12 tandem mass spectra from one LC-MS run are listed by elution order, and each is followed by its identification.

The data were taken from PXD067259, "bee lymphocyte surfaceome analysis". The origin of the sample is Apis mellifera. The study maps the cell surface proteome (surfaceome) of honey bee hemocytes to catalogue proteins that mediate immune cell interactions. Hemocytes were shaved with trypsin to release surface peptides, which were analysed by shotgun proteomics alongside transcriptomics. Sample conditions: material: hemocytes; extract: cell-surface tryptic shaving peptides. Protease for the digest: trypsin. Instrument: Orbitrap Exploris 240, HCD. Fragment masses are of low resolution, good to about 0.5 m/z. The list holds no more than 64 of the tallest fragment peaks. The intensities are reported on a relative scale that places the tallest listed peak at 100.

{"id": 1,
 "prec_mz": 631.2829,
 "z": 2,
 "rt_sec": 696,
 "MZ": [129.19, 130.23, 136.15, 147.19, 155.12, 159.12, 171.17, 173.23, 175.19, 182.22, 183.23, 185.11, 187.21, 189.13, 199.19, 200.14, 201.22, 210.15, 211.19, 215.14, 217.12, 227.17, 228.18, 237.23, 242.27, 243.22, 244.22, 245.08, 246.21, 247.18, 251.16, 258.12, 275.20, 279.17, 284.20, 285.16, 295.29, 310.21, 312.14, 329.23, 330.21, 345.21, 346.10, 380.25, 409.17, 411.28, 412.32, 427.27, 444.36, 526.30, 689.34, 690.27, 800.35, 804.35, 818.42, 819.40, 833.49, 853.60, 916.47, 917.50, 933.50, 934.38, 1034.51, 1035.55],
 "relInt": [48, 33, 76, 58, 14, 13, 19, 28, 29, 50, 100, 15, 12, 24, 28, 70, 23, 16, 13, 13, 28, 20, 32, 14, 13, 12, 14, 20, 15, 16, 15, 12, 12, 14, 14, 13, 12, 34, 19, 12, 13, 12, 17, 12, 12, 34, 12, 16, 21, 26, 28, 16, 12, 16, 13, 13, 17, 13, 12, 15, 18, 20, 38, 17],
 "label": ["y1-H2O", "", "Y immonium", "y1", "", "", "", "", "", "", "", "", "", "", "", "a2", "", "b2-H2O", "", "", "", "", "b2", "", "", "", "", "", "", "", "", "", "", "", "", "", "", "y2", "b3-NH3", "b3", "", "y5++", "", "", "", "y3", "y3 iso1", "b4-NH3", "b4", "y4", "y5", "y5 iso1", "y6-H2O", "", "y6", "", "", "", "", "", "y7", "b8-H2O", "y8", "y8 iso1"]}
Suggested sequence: QVTDEYDTYK - 99%
Monoisotopic mass: 1260.5510 Da; Intensity explained: 45%; Bond coverage: 8 of 9; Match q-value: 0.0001; Organism: Apis mellifera; Neutral mass: 1260.551 Da

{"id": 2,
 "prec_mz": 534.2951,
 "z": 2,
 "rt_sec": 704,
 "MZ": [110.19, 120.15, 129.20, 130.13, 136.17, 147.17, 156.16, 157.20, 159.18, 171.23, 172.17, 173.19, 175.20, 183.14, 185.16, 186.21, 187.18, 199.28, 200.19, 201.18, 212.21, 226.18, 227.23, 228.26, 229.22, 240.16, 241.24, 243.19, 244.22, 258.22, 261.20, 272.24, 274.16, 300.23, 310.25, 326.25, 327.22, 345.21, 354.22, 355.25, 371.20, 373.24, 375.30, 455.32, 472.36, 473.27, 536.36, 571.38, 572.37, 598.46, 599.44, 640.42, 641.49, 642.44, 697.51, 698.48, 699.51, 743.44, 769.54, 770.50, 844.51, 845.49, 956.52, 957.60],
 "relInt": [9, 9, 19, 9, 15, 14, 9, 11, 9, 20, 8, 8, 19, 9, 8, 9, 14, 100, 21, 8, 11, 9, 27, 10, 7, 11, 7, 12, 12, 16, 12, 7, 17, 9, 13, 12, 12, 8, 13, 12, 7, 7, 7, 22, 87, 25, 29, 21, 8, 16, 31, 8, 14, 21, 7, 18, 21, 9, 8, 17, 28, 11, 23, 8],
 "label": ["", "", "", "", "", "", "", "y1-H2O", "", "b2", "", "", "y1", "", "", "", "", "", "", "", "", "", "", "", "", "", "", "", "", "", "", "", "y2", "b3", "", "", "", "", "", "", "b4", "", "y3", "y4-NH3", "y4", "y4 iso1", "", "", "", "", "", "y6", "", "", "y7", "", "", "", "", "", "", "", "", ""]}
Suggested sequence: IGEAGPAPTVR - 99%
Monoisotopic mass: 1066.5771 Da; Intensity explained: 24%; Bond coverage: 8 of 10; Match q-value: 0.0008; Organism: Apis mellifera; Neutral mass: 1066.576 Da

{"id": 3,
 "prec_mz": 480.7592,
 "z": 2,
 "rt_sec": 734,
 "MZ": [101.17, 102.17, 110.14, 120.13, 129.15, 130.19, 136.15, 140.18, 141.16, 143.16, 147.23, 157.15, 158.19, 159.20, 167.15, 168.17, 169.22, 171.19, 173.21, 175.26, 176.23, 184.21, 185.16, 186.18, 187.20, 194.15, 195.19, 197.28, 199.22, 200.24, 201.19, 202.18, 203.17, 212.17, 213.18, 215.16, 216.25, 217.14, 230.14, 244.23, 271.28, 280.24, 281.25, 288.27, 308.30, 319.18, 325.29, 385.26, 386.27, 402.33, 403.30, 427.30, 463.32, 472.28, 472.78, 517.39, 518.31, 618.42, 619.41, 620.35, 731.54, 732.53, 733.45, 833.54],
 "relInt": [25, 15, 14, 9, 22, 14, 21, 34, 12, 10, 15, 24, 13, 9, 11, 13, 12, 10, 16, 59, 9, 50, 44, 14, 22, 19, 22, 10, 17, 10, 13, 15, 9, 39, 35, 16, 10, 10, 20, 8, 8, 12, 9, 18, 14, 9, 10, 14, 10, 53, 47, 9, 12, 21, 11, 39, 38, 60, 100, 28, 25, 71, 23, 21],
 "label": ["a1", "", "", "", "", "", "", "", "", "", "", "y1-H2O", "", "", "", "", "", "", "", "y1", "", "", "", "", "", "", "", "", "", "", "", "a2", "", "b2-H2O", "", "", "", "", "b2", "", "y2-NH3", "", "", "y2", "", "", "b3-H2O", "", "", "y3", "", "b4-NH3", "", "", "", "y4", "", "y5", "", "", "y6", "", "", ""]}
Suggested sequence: QTLTDNLR - 99%
Monoisotopic mass: 959.5036 Da; Intensity explained: 29%; Bond coverage: 6 of 7; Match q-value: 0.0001; Organism: Apis mellifera; Neutral mass: 959.504 Da

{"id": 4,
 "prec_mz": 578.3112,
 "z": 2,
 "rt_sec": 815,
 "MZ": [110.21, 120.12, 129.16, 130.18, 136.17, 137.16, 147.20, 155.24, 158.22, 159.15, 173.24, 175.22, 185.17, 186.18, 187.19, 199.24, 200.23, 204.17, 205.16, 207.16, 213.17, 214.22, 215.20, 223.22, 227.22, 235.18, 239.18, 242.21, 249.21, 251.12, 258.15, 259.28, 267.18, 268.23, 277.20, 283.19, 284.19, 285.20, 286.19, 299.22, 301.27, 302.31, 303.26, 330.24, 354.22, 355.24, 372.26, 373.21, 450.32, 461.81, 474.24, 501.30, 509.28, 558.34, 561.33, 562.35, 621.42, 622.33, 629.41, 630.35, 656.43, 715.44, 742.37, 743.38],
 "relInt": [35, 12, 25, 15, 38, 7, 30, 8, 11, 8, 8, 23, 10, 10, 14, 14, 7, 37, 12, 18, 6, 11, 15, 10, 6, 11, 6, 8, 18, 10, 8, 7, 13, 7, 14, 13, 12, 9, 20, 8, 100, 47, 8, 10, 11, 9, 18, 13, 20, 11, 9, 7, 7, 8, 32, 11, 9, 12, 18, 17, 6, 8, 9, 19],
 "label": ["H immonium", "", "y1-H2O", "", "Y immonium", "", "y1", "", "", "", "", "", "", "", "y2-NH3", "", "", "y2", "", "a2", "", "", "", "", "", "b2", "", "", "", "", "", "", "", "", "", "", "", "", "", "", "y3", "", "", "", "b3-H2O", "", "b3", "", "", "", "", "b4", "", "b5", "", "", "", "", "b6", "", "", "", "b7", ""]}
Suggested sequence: AYHEGALLPGK - 99%
Monoisotopic mass: 1154.6084 Da; Intensity explained: 39%; Bond coverage: 9 of 10; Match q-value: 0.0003; Organism: Apis mellifera; Neutral mass: 1154.608 Da

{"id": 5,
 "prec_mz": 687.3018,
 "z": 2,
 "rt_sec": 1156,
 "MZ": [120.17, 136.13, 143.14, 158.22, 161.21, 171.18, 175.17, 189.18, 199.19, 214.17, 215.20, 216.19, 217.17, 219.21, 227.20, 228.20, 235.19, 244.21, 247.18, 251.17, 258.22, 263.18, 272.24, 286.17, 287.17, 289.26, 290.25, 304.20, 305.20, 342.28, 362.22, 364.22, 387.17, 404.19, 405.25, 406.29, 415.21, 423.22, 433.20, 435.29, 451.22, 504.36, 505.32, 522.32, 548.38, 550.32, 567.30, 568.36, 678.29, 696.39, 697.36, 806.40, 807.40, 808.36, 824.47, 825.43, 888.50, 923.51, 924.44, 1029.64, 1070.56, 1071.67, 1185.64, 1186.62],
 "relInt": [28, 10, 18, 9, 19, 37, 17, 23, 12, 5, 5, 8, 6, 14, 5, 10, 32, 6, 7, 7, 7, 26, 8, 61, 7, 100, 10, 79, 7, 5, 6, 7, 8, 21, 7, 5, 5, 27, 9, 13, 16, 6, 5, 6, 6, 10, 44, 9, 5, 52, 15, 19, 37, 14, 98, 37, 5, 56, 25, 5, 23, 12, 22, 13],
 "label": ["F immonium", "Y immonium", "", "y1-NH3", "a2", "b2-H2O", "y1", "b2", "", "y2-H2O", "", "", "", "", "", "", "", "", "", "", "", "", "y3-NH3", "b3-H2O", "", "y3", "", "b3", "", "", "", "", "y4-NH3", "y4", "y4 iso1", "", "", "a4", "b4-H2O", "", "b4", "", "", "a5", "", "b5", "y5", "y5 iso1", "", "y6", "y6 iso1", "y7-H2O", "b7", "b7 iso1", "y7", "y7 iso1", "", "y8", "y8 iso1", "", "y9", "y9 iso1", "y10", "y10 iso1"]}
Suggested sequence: STDFVQEYDGGR - 99%
Monoisotopic mass: 1372.5895 Da; Intensity explained: 79%; Bond coverage: 9 of 11; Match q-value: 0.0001; Organism: Apis mellifera; Neutral mass: 1372.589 Da

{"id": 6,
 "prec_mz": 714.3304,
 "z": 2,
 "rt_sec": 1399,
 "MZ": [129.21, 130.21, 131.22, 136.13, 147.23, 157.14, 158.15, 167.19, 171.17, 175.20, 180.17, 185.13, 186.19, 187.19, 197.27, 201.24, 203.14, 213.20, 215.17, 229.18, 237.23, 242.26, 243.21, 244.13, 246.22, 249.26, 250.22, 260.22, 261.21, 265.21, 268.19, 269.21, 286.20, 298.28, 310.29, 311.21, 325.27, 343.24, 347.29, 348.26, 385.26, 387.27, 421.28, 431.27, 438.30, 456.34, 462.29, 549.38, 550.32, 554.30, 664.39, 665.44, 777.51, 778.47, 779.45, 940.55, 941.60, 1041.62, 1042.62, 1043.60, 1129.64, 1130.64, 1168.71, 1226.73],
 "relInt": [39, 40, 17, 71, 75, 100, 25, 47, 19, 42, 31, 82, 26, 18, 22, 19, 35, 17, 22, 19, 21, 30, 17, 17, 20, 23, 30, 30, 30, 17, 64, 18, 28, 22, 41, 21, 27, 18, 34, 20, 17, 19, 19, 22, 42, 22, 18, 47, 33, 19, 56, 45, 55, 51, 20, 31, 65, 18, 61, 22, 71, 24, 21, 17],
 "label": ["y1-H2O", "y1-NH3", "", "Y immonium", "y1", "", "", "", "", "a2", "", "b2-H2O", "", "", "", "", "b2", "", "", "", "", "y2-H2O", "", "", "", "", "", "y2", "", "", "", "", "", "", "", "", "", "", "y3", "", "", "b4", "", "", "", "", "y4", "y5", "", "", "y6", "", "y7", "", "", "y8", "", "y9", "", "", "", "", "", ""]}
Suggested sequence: SDPSTYLDSDSLK - 99%
Monoisotopic mass: 1426.6464 Da; Intensity explained: 34%; Bond coverage: 10 of 12; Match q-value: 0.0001; Organism: Apis mellifera; Neutral mass: 1426.646 Da

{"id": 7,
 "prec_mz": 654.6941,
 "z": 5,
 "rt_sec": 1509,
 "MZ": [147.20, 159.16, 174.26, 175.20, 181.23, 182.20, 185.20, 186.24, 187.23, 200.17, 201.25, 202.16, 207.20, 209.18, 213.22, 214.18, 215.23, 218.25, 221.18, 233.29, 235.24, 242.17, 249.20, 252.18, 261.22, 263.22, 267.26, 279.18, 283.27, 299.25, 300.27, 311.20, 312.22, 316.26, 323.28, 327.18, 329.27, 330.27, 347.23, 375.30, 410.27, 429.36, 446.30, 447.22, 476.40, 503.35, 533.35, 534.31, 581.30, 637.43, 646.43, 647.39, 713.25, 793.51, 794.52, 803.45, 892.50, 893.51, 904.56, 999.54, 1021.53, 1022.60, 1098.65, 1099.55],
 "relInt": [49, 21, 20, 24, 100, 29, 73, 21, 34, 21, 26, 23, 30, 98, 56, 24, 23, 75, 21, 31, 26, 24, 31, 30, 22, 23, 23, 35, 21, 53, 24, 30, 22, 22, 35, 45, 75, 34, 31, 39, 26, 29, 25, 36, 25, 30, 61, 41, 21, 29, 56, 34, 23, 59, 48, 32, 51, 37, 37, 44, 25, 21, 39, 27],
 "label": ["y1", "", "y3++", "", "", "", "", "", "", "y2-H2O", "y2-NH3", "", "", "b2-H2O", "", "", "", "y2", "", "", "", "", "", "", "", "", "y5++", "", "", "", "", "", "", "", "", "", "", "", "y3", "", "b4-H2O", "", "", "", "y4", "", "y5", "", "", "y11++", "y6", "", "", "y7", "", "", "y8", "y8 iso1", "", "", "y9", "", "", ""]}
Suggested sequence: EPNSEEHYVNSQHNPAYDHEVFLGEEAK - 90%
Monoisotopic mass: 3268.4334 Da; Intensity explained: 31%; Bond coverage: 10 of 27; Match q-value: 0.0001; Organism: Apis mellifera; Neutral mass: 3268.434 Da

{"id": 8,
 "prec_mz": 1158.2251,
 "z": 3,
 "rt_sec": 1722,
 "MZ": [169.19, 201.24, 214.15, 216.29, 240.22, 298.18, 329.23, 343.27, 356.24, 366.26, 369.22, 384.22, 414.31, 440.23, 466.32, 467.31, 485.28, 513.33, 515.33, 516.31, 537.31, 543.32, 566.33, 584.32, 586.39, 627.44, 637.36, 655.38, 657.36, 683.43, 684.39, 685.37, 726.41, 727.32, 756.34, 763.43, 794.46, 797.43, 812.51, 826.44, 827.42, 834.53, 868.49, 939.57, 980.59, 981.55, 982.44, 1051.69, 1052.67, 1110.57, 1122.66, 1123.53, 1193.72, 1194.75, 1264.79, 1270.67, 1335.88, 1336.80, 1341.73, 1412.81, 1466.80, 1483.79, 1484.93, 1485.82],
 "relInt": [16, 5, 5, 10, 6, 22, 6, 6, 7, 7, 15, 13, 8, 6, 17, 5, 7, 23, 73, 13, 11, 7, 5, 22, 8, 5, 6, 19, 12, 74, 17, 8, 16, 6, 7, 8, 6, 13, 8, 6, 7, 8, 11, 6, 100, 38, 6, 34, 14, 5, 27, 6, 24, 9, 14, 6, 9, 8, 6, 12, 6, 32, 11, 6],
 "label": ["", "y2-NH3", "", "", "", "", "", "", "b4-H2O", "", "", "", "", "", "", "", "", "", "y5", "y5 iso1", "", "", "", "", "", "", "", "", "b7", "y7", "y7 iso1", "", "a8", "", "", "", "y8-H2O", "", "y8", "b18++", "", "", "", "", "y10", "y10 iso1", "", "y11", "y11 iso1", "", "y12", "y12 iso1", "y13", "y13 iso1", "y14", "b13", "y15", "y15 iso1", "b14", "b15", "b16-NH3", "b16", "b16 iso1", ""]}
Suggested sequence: SASKPDAPMNAEAAAAPASQEAAAAAAAPAEPAPAEAK - 90%
Monoisotopic mass: 3471.6576 Da; Intensity explained: 63%; Bond coverage: 15 of 37; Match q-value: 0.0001; Organism: Apis mellifera; Neutral mass: 3471.653 Da

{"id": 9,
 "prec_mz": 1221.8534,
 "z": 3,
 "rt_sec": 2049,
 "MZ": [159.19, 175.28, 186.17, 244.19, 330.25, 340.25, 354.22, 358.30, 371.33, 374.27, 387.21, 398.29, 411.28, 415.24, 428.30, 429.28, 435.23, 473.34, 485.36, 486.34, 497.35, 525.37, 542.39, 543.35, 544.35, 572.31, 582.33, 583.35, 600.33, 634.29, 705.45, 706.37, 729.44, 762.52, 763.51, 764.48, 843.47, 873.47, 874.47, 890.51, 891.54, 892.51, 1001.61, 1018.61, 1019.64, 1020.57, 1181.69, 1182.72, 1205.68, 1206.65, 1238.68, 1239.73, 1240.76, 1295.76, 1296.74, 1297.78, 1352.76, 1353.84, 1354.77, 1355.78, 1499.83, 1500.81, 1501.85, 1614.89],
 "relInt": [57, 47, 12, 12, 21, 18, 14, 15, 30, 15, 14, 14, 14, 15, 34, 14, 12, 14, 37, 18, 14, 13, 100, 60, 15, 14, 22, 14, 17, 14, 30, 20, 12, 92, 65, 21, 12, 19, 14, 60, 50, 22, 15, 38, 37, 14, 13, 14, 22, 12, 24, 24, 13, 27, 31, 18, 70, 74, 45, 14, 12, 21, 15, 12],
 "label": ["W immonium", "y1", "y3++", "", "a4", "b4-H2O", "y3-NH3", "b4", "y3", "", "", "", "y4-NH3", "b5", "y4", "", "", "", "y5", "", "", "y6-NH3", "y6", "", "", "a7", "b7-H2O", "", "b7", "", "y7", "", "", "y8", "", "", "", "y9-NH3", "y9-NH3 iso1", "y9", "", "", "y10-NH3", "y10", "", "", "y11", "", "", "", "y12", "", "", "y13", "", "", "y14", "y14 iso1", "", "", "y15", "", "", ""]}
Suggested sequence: GGGWGGQGGQGGYNSGGNWSNDNFGGGYQQGYGGGPVR - 90%
Monoisotopic mass: 3662.5332 Da; Intensity explained: 57%; Bond coverage: 17 of 37; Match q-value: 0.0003; Organism: Apis mellifera; Neutral mass: 3662.538 Da

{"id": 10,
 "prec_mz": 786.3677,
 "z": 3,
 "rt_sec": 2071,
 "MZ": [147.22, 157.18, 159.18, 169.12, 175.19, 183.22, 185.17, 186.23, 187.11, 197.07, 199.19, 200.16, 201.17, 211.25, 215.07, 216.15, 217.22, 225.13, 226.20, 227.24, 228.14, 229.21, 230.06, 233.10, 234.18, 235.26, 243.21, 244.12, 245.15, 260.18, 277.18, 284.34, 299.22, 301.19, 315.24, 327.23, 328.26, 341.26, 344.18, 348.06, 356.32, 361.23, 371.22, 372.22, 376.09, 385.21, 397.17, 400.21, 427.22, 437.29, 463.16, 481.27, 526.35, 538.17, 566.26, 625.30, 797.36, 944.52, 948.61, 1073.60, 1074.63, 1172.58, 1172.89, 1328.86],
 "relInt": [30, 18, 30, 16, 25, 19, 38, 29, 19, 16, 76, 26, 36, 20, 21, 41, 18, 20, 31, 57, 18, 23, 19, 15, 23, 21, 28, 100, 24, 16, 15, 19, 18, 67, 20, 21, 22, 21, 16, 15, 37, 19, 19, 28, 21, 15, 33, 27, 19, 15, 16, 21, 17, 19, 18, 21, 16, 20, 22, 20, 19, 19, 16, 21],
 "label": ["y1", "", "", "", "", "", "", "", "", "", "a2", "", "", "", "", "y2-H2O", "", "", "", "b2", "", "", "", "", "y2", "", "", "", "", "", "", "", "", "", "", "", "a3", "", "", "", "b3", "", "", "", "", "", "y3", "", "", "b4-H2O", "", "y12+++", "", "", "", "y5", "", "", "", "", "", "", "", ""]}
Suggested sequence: ILEVYGGGQYDPTHSDDIYSK - 90%
Monoisotopic mass: 2356.0859 Da; Intensity explained: 23%; Bond coverage: 7 of 20; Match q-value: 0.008; Neutral mass: 2356.081 Da

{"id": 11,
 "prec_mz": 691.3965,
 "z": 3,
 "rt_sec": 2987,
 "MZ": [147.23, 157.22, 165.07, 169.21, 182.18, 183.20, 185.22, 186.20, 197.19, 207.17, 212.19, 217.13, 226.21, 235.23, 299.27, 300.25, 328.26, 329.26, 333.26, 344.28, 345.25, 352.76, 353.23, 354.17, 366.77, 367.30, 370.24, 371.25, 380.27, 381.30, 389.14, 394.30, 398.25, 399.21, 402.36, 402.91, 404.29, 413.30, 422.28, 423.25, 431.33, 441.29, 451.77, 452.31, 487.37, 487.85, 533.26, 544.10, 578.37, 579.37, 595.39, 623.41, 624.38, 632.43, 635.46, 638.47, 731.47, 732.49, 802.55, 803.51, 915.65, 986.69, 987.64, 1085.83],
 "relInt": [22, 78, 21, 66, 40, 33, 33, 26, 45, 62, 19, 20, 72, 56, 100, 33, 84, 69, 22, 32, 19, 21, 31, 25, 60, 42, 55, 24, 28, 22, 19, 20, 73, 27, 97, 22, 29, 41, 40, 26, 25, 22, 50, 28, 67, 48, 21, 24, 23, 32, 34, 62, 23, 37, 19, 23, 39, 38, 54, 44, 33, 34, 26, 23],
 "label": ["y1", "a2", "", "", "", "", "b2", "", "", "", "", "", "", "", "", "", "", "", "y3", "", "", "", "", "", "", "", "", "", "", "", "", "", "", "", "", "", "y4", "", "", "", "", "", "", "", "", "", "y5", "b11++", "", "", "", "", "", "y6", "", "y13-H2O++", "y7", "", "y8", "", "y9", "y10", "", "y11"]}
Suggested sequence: AIPPIDATHAVAIAVVEASVK - 99%
Monoisotopic mass: 2071.1677 Da; Intensity explained: 19%; Bond coverage: 11 of 20; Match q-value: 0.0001; Organism: Apis mellifera; Neutral mass: 2071.168 Da

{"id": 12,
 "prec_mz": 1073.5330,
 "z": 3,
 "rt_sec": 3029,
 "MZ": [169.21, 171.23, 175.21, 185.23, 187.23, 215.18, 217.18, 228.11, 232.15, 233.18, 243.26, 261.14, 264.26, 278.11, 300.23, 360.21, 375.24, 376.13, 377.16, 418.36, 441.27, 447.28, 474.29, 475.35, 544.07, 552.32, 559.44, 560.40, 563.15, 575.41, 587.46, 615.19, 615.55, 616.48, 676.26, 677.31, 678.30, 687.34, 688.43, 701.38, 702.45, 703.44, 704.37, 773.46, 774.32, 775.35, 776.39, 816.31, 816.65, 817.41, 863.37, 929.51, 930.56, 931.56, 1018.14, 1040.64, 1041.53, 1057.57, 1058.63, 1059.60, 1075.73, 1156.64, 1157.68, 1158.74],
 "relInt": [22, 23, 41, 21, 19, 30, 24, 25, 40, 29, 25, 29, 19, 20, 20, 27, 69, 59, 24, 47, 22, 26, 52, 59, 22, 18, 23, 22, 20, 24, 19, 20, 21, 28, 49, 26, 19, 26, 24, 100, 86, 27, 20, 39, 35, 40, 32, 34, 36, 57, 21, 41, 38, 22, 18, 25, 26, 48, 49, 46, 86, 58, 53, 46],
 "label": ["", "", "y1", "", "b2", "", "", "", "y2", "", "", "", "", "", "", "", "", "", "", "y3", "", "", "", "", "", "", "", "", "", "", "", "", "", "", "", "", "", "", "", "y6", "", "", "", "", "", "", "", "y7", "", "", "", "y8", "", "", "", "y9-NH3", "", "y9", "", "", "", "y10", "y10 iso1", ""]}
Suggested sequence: EGMPYNVLVVVSPFDDSNVVQIDSPVWGR - 90%
Monoisotopic mass: 3217.5754 Da; Intensity explained: 23%; Bond coverage: 9 of 28; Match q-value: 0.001; Organism: Apis mellifera; Neutral mass: 3217.577 Da